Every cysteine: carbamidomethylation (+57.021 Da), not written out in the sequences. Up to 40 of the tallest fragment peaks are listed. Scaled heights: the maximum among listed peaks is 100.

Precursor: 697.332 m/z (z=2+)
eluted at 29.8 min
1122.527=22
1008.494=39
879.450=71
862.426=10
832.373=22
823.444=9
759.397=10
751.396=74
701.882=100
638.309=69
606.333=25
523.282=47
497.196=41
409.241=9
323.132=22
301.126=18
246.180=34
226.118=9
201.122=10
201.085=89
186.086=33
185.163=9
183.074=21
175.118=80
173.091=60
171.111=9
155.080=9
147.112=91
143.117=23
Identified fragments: y1 = 147.112, y2 = 246.180, y3 = 409.241, y4 = 523.282, y5 = 638.309, y6 = 751.396, y7 = 879.450, y8 = 1008.494, y9 = 1122.527, b2 = 201.085, y7-NH3 = 862.426, b2-H2O = 183.074, b5-H2O = 497.196, a2 = 173.091, int AN = 186.086
Proposed sequence: EAANEQLDNYVK, high, 99%
Chemical formula: C59H92N16O23; Matched intensity: 67%; Cleavages seen: 10 of 11; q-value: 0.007; Order taken from the database: E1-A2

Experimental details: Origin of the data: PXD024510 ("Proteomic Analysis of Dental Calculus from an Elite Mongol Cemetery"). Recorded for this sample: organism: Homo sapiens; material: dental calculus (archaeological); extract: SP3 protein extraction, trypsin digest. Enzyme used for proteolysis: trypsin. Acquisition was done on Q Exactive.